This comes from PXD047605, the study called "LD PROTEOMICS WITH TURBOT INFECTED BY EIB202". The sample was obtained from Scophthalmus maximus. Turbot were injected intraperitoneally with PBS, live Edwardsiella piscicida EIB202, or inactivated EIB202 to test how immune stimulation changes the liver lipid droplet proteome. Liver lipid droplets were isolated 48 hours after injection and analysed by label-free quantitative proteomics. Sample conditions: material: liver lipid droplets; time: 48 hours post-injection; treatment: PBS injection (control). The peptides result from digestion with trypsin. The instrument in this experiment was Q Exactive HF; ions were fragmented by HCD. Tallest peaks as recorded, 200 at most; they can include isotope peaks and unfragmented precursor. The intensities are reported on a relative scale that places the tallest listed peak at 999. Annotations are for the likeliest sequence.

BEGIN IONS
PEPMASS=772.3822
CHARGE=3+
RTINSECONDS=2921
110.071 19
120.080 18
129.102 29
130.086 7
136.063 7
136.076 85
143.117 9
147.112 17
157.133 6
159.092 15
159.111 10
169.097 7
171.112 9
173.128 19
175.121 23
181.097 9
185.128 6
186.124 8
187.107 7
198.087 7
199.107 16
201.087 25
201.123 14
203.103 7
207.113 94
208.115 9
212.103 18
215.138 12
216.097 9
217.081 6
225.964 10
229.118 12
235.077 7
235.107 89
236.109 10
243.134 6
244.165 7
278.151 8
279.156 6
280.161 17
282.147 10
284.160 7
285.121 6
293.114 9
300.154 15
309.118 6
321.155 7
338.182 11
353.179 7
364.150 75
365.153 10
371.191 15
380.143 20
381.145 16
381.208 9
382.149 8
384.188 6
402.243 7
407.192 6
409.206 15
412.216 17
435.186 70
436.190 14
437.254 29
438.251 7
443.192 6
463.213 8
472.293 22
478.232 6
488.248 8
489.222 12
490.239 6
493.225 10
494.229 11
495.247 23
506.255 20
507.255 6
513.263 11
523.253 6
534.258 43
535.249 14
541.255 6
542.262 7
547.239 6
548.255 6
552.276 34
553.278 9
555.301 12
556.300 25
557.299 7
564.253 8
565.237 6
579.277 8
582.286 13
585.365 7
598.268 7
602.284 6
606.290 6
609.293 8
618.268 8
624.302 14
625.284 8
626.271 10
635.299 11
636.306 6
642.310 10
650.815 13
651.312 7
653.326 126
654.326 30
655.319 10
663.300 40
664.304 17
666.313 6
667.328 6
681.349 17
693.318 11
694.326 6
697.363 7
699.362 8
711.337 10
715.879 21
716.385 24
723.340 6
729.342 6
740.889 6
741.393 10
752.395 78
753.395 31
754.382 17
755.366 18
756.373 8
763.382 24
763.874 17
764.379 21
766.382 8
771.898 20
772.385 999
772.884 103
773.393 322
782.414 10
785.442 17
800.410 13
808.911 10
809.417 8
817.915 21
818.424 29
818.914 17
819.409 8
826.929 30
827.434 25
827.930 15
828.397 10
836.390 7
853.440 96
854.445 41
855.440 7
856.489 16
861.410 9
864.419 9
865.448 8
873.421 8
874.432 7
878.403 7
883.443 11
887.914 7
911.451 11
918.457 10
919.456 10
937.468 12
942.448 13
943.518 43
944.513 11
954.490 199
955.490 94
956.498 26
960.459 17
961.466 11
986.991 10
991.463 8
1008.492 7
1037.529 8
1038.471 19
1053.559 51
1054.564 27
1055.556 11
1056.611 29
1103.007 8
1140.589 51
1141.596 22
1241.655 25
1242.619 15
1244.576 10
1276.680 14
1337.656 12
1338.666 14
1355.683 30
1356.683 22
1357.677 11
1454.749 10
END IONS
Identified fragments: y(1) at 175.121, y(2) at 338.182, y(3) at 437.254, y(4) at 552.276, y(5) at 653.326, y(6) at 752.395, y(7) at 853.440, y(8) at 954.490, y(9) at 1053.559, y(10) at 1140.589, y(11) at 1241.655, y(12) at 1355.683, y(13) at 1454.749, y(15)²⁺ at 826.929, b(2) at 235.107, b(3) at 364.150, b(4) at 435.186, b(5) at 534.258, b(6) at 663.300, b(8) at 861.410, b(9) at 960.459, y(2)-NH3 at 321.155, y(4)-NH3 at 535.249, y(8)-NH3 at 937.468, y(12)-H2O at 1337.656, y(12)-NH3 at 1338.666, y(15)-H2O²⁺ at 817.915, y(15)-NH3²⁺ at 818.424, b(9)-H2O at 942.448, b(12)-H2O at 1244.576, a(2) at 207.113, a(4) at 407.192, parent-H2O³⁺ at 766.382, parent³⁺ at 772.385, int. AV-CO at 143.117, int. SV-H2O at 169.097, int. AV at 171.112, int. TV-CO at 173.128, int. PT-H2O at 181.097, int. SV at 187.107, int. NT-H2O at 198.087, int. PT at 199.107, int. EA at 201.087, int. TV at 201.123, int. TT at 203.103, int. NT at 216.097, int. TD at 217.081, int. VE at 229.118, int. EAV-H2O at 282.147, int. YE at 293.114, int. EAV at 300.154, imm(Y) at 136.076, a(2) iso1 at 208.115, b(2) iso1 at 236.109, b(3) iso1 at 365.153, b(4) iso1 at 436.190, y(4) iso1 at 553.278, y(5) iso1 at 654.326, b(6) iso1 at 664.304, y(6) iso1 at 753.395, y(15)²⁺ iso1 at 827.434, y(15)²⁺ iso2 at 827.930, y(7) iso1 at 854.445, y(8) iso1 at 955.490, y(8) iso2 at 956.498, b(9) iso1 at 961.466, y(9) iso1 at 1054.564, y(10) iso1 at 1141.596, y(12) iso1 at 1356.683, y(12) iso2 at 1357.677
Sequence: AYEAVEPTVNTSVTTVTDVYR
P(correct): 99%
PTMs: none | Monoisotopic mass: 2314.1329 Da | Mass error: -3.5 ppm | Share of listed intensity explained: 62% | Backbone bonds with an ion: 18 of 20 | Protein: MICOS complex subunit (F2P81_019656, A0A6A4S7Q2) | Residues: 727-747 | Taxon: Scophthalmus maximus